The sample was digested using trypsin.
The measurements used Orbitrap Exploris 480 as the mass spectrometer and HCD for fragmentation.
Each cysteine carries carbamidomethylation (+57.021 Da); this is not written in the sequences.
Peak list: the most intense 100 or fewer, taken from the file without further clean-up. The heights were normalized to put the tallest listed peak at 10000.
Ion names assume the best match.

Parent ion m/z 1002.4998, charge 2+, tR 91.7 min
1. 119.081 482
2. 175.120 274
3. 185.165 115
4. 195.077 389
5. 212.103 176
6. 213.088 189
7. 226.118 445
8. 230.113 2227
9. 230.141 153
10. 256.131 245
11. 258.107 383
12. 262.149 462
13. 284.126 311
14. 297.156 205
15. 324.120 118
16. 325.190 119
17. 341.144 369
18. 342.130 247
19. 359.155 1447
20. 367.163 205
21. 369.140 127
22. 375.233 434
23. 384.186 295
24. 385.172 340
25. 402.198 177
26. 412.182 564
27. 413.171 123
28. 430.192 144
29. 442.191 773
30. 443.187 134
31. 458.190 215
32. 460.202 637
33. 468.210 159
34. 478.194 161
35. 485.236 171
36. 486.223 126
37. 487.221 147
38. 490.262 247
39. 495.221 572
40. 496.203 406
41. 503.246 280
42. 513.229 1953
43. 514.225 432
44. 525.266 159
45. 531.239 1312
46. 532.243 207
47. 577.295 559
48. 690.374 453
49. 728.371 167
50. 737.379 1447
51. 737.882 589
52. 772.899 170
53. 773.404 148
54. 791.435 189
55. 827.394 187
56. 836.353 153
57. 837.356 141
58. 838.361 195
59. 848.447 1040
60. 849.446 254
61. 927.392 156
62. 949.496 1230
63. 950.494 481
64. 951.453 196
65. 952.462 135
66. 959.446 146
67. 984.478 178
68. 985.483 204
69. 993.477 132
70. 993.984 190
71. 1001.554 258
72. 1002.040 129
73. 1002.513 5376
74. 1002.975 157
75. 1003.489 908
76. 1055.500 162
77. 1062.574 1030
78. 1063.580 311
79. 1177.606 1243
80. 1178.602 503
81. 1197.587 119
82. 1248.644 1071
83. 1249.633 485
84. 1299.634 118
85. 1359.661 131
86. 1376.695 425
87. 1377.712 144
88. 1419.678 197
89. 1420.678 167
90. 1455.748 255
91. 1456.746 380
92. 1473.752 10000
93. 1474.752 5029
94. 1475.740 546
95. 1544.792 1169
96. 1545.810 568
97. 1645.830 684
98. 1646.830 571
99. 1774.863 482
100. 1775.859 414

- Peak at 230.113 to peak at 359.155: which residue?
  The step is 129.042; glutamate (E) has residue mass 129.043 and matches it.

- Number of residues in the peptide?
  Residue count: 19.

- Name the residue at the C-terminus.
  Residue: arginine (R).

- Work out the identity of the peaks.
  {"175.120": "y1", "262.149": "y2", "375.233": "y3", "490.262": "y4", "577.295": "y5", "690.374": "y6", "791.435": "y7", "848.447": "y8", "949.496": "y9", "1062.574": "y10", "1177.606": "y11", "1248.644": "y12", "1376.695": "y13", "1473.752": "y14", "737.379": "y14^2+", "1544.792": "y15", "772.899": "y15^2+", "1645.830": "y16", "1774.863": "y17", "230.113": "b2", "359.155": "b3", "460.202": "b4", "531.239": "b5", "827.394": "b8", "1055.500": "b10", "1359.661": "y13-NH3", "1455.748": "y14-H2O", "1456.746": "y14-NH3", "728.371": "y14-H2O^2+", "212.103": "b2-H2O", "213.088": "b2-NH3", "341.144": "b3-H2O", "342.130": "b3-NH3", "442.191": "b4-H2O", "513.229": "b5-H2O", "503.246": "a5", "993.477": "prec-H2O^2+", "993.984": "prec-NH3^2+", "226.118": "int(PQ)", "258.107": "int(QE)", "297.156": "int(APQ)", "412.182": "int(PQAD)", "430.192": "int(QETA)", "525.266": "int(PQADL)", "532.243": "b5 iso1", "737.882": "y14^2+ iso1", "773.404": "y15^2+ iso1", "849.446": "y8 iso1", "950.494": "y9 iso1", "1063.580": "y10 iso1", "1178.602": "y11 iso1", "1474.752": "y14 iso1", "1646.830": "y16 iso1", "1775.859": "y17 iso1"}

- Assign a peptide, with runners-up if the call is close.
  TQETAPQADLTGTLSDISR
Certainty: 99%

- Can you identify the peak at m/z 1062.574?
  The ion observed at m/z 1062.574 is y10. It represents the last 10 residues (LTGTLSDISR), charge 1+.

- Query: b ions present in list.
  b2, b3, b4, b5, b8 and b10.

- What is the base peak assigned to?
  The peak at m/z 1473.752 is the ion y14, which here means the last 14 residues (PQADLTGTLSDISR), charge 1+.